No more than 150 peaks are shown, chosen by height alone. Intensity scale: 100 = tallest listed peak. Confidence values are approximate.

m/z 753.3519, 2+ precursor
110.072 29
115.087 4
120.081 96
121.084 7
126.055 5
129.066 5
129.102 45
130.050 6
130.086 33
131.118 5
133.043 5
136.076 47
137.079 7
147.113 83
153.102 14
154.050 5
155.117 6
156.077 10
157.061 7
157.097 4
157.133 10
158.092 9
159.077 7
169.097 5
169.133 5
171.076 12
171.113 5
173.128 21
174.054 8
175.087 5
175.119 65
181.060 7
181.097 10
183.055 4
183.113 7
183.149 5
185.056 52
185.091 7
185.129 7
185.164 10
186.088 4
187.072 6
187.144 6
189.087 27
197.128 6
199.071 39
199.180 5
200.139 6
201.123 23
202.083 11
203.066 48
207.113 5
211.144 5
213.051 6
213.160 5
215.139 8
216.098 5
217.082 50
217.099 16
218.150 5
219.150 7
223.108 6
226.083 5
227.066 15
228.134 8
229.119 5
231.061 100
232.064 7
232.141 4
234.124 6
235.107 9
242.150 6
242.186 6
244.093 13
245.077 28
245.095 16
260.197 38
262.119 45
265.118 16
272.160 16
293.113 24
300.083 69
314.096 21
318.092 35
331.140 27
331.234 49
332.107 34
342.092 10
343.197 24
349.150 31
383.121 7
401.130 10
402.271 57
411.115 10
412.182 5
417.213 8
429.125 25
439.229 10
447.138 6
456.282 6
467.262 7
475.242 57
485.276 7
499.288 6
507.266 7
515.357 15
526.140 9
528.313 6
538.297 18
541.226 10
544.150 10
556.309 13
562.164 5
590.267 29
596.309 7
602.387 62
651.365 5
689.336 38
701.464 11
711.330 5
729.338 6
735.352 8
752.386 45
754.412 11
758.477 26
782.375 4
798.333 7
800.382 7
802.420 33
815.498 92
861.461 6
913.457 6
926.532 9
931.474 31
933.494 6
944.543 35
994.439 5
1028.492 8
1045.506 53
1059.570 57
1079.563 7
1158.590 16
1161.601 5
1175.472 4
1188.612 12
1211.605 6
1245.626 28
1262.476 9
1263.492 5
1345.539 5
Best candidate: DDSEDEGGVSLAAIK
Chance of being right: 99%
Calculated mass: 1504.6893 Da; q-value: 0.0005; Measured neutral mass: 1504.689 Da; Residues whose order the peaks leave open: G8-V9
Marked peaks:
y1-H2O: 129.102
y1-NH3: 130.086
y1: 147.113
a2: 203.066
b2-H2O: 213.051
internal EGG-H2O: 226.083
b2: 231.061
b2 13C: 232.064
y2-H2O: 242.186
internal EGG: 244.093
y2: 260.197
internal SLA: 272.160
b3-H2O: 300.083
internal DSE-H2O: 314.096
b3: 318.092
y3: 331.234
internal DSE: 332.107
internal SLAA: 343.197
y4: 402.271
b4-H2O: 429.125
b4: 447.138
y5: 515.357
b5-H2O: 544.150
b5: 562.164
y6: 602.387
y8: 758.477
y9: 815.498
y10-H2O: 926.532
y10: 944.543
y11: 1059.570
b12: 1175.472
y12: 1188.612

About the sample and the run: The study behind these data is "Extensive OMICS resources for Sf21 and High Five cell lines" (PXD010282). Organisms in this study: Spodoptera frugiperda and Trichoplusia ni. Experimental condition: strain: Sf21; material: cells; extract: tryptic peptides, high pH reversed-phase prefractionated; method: MaxQuant Andromeda peak list, HCD FTMS. Peptides were produced with trypsin as the protease. Charge deconvolution was applied to those fragments whose charge was readable.